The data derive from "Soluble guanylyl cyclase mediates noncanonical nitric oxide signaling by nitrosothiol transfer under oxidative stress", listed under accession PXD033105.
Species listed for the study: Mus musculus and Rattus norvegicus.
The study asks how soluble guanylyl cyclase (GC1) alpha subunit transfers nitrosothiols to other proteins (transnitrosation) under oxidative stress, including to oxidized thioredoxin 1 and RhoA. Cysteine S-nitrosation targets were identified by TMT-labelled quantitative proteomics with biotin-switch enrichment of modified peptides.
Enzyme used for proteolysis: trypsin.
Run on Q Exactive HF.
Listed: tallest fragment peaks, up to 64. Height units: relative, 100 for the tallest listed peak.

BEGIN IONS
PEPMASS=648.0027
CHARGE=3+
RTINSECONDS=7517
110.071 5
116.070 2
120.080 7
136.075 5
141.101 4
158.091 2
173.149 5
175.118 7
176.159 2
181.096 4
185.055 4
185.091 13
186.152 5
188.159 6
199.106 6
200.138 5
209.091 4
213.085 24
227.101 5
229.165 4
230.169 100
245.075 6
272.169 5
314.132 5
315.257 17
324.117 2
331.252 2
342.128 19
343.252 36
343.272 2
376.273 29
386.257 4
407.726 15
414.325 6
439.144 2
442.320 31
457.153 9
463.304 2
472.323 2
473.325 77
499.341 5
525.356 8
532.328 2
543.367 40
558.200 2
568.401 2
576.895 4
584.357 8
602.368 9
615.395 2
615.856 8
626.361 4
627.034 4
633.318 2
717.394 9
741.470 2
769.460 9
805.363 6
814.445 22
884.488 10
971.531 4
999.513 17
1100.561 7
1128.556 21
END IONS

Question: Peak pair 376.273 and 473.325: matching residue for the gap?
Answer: The spacing comes out at 97.052. That corresponds to proline (P), residue mass 97.053.

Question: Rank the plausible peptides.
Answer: [TMT6plex]-LVTPEDDEPDEPK[TMT6plex]
Match confidence: 99%

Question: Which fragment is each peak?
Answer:
376.27  y1
473.33  y2
602.37  y3
717.39  y4
814.45  y5
407.73  y5^2+
343.25  b1
442.32  b2
543.37  b3
769.46  b5
884.49  b6
999.51  b7
1128.56  b8
584.36  y3-H2O
525.36  b3-H2O
315.26  a1
414.33  a2
741.47  a5
1100.56  a8
181.10  internal-TP-H2O
185.09  internal-PD-CO
199.11  internal-TP
209.09  internal-PE-H2O
213.09  internal-PD
227.10  internal-PE
245.08  internal-ED
324.12  internal-PED-H2O
342.13  internal-PED
457.15  internal-PEDD
230.17  whole tag

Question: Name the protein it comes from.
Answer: Protein VAC14 homolog (Vac14, Q80WQ2, Mus musculus), residues 331 to 343; the same sequence is also encoded elsewhere (other genes: 1).

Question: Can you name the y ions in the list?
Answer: y1, y2, y3, y4 and y5.